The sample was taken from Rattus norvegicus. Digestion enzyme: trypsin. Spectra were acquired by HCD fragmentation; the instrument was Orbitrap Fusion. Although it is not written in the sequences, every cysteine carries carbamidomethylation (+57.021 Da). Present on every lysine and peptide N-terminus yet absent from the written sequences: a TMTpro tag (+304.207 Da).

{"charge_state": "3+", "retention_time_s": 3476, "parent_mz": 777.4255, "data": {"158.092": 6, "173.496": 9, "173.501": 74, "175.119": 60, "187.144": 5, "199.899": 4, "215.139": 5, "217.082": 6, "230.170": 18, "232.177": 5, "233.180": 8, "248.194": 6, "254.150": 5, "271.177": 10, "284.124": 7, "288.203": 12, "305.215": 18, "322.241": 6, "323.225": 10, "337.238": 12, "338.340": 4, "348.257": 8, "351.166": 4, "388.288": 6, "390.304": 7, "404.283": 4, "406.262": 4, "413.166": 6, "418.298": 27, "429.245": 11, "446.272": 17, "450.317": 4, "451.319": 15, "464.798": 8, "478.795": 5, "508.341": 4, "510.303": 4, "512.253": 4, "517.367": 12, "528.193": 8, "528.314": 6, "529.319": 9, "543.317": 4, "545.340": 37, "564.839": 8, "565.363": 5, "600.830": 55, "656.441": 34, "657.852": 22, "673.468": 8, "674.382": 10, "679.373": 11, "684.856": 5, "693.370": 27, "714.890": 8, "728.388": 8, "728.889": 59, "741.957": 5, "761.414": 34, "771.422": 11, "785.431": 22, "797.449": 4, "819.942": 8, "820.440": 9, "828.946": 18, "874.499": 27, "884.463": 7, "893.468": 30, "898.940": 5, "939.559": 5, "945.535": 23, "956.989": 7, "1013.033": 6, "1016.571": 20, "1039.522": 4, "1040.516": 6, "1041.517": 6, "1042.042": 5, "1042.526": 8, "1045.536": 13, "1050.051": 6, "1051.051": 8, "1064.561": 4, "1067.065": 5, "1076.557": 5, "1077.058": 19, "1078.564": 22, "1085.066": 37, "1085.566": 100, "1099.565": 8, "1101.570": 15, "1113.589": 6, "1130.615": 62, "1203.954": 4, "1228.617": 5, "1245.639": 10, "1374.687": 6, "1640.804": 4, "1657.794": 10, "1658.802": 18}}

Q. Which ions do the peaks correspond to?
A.
175.119  y1 +R
288.203  y2 +I
446.272  y4 +GT
545.340  y5 +V
674.382  y6 +E
761.414  y7 +S
874.499  y8 +I
945.535  y9 +A
1016.571  y10 +A
1130.615  y11 +N
1245.639  y12 +D
1374.687  y13 +E
1657.794  y16 +PGE
956.989  y18++ +VR
418.298  b1 +L
517.367  b2 +V
673.468  b3 +R
337.238  b3++
478.795  b6++ +PGE
543.317  b7++ +E
600.830  b8++ +D
657.852  b9++ +N
693.370  b10++ +A
728.889  b11++ +A
785.431  b12++ +I
828.946  b13++ +S
893.468  b14++ +E
158.092  y1-NH3
271.177  y2-NH3
429.245  y4-NH3
528.314  y5-NH3
1113.589  y11-NH3
1228.617  y12-NH3
898.940  y17-NH3++
656.441  b3-NH3
939.559  b6-NH3
684.856  b10-NH3++
819.942  b13-H2O++
820.440  b13-NH3++
884.463  b14-H2O++
1013.033  b17-H2O++
390.304  a1
771.422  precursor-H2O+++
187.144  TI-CO internal
215.139  TI internal
217.082  SE internal
284.124  PGE internal
413.166  PGEE internal
528.193  PGEED internal
305.215  cleaved tag
1658.802  y16 isotope

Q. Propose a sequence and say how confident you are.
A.
* LVRPGEEDNAAISEVGTIR, 99%

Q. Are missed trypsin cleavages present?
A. No missed cleavages.

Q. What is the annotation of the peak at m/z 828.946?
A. The ion b13++ accounts for m/z 828.946: the first 13 residues (LVRPGEEDNAAIS), charge 2+.